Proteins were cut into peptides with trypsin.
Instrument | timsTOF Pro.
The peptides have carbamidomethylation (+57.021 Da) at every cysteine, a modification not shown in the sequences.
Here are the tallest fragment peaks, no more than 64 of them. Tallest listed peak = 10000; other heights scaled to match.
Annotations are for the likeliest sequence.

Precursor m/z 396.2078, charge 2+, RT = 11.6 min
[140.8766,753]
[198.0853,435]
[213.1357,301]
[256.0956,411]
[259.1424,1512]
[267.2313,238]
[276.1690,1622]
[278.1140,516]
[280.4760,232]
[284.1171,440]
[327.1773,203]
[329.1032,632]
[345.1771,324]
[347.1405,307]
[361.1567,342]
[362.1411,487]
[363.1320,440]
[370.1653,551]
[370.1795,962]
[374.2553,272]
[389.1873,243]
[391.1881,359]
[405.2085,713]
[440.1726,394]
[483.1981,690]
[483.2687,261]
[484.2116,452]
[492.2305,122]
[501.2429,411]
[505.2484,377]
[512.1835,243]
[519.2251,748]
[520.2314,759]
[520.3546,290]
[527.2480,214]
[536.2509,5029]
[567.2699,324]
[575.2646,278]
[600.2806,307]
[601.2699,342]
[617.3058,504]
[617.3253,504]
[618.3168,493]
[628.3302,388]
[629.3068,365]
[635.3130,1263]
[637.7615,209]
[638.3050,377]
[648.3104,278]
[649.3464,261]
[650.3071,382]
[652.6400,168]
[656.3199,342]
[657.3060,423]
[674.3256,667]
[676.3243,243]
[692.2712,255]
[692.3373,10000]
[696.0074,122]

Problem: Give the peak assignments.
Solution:
y2 +TR: 276.1690
y3 +E: 405.2085
y4 +M: 536.2509
y5 +V: 635.3130
y6 +G: 692.3373
b6: 617.3058
y2-NH3: 259.1424
y4-NH3: 519.2251
y6-H2O: 674.3256
int. MET: 362.1411

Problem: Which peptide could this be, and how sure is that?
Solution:
1. VGVMETR: 99%

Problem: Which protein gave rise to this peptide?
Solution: Cerebellin-1-like (LOC116053270, A0A8C9X4C0, Sander lucioperca), residues 59 to 65 (shared; other genes: 1).

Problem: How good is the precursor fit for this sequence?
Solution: The deviation from the calculated m/z of 396.2076 is +0.4 ppm.

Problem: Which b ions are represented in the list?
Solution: b6.

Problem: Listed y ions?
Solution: y2, y3, y4, y5 and y6.